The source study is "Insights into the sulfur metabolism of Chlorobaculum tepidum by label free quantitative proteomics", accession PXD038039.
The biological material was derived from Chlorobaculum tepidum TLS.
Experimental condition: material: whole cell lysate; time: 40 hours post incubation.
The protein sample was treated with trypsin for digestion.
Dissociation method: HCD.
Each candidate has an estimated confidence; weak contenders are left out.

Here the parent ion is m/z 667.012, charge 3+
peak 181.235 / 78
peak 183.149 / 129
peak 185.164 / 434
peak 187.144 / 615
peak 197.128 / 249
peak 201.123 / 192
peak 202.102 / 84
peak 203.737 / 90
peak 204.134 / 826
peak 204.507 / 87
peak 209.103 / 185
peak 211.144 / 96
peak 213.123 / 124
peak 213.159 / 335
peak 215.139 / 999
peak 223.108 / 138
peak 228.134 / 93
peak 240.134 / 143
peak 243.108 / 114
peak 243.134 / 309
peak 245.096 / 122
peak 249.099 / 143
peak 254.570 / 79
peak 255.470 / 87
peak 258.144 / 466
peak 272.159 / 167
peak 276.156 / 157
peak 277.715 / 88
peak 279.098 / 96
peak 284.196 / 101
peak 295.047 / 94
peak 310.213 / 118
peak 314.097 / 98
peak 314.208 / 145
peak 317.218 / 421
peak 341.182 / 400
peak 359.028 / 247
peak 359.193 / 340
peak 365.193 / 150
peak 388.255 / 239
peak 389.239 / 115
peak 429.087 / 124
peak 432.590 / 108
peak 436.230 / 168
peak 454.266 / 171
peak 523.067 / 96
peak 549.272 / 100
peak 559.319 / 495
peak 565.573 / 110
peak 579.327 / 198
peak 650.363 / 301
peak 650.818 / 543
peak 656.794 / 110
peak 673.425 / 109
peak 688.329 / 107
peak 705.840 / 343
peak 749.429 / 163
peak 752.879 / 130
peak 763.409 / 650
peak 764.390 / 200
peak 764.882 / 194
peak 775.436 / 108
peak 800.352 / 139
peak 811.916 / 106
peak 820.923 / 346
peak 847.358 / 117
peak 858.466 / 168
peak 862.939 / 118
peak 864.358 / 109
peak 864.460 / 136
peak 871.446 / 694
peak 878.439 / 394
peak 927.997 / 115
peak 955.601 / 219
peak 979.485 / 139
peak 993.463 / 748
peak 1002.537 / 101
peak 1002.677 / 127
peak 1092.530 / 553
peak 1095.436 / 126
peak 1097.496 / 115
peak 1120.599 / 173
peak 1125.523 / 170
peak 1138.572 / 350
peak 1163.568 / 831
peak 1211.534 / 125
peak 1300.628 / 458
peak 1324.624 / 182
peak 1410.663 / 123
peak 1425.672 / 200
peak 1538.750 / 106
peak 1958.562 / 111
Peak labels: 185.164 -> int(LV-CO), 187.144 -> int(IT-CO), 197.128 -> int(IT-H2O), 204.134 -> y2, 209.103 -> int(HA), 213.159 -> int(LV), 215.139 -> int(IT), 228.134 -> int(VQ), 240.134 -> b3-H2O, 243.108 -> int(GNA), 258.144 -> b3, 272.159 -> int(GIT), 314.208 -> int(TLV), 317.218 -> y3, 341.182 -> b4-H2O, 359.193 -> b4, 365.193 -> int(VQH), 388.255 -> y4, 436.230 -> int(VQHA), 454.266 -> b5-H2O, 559.319 -> y6, 650.818 -> y13^2, 705.840 -> y14-H2O^2, 763.409 -> y8, 811.916 -> y16-H2O^2, 820.923 -> y16^2, 862.939 -> y17-NH3^2, 871.446 -> y17^2, 878.439 -> y9, 927.997 -> y18^2, 993.463 -> y10, 1092.530 -> y11, 1163.568 -> y12, 1300.628 -> y13, 1410.663 -> y14-H2O
Assignment: SGITLVQHAVDDGFGNAIGK (confidence 99%)
Modified residues: none
Elemental formula: C87H139N25O29
Monoisotopic mass: 1998.0171 Da
Share of listed intensity explained: 62%
From protein: Bacteriochlorophyll c synthase (bchK, Q8KB06)
Residues: 303-322
Species: Chlorobaculum tepidum
Residues the ladder does not order: S1-G2, L5-Q7, G13-F14, G15-N16, G19-K20